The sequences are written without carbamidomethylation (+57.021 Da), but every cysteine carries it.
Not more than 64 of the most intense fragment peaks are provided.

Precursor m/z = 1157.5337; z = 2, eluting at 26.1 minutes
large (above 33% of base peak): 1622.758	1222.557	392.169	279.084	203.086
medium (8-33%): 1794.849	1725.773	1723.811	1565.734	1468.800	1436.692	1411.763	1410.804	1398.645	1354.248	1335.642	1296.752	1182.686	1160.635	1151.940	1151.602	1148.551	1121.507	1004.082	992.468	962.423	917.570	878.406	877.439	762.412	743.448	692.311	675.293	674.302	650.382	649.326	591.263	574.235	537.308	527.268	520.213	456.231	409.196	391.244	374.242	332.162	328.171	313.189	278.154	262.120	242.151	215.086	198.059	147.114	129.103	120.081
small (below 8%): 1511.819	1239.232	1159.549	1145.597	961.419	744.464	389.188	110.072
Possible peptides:
1. M[Oxidation]MLQATGETITEDDIEELMK - 65%
2. MM[Oxidation]LQATGETITEDDIEELMK - 35%
Same sequence; the site is what is uncertain.
Protein's organism: Mus musculus
Fragment annotation (top candidate): y1-H2O at 129.10; y1 at 147.11; b2-CH4SO at 215.09; LQ internal at 242.15; y2 at 278.15; b2 at 279.08; LQA internal at 313.19; b3-CH4SO at 328.17; y3 at 391.24; b3 at 392.17; b4-CH4SO at 456.23; b5-CH4SO at 527.27; b5-NH3 at 574.24; b5 at 591.26; y5 at 649.33; b6-H2O at 674.30; b6-NH3 at 675.29; b6 at 692.31; y6 at 762.41; y7 at 877.44; b9-H2O at 961.42; y8 at 992.47; y9 at 1121.51; y10 at 1222.56; y11 at 1335.64; y12 at 1436.69; y13 at 1565.73; y14 at 1622.76; y15 at 1723.81; y16 at 1794.85

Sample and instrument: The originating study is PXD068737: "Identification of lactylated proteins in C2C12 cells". The sample comes from Mus musculus. The protein sample was treated with trypsin for digestion. Which instrument and fragmentation? Orbitrap Exploris 480 and HCD.